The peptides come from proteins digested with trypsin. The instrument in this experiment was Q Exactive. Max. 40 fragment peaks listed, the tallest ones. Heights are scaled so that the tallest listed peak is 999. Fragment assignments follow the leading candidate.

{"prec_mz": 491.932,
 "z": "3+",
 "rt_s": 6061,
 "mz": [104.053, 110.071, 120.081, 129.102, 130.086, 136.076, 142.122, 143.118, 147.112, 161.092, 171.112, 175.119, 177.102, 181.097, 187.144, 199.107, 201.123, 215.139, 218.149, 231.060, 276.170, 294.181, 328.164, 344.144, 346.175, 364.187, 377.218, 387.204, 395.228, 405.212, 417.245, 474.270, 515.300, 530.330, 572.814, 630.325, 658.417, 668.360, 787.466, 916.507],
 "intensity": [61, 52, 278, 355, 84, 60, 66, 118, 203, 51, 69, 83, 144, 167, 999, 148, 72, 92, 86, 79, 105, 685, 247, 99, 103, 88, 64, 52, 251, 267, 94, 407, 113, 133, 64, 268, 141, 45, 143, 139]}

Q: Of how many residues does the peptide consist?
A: 13 residues.

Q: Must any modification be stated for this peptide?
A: Nope.

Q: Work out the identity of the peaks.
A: 147.112 = y1 | 218.149 = y2 | 417.245 = y4 | 530.330 = y5 | 787.466 = y7 | 916.507 = y8 | 515.300 = y9²⁺ | 572.814 = y10²⁺ | 630.325 = y11²⁺ | 215.139 = b2 | 129.102 = y1-H2O | 130.086 = y1-NH3 | 201.123 = y2-NH3 | 187.144 = a2 | 344.144 = internal IDD

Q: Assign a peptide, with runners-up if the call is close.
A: TIDDLEEKLAQAK
Confidence: 0.99
Alternatives: n/a

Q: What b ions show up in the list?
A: b2.

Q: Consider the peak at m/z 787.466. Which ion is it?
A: It is y7 at m/z 787.466: the last 7 residues (EKLAQAK), charge 1+.

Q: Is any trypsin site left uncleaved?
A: 1, namely after K8.

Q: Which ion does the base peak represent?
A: The annotation at m/z 187.144 is a2, which stands for the first 2 residues (TI), charge 1+, minus CO.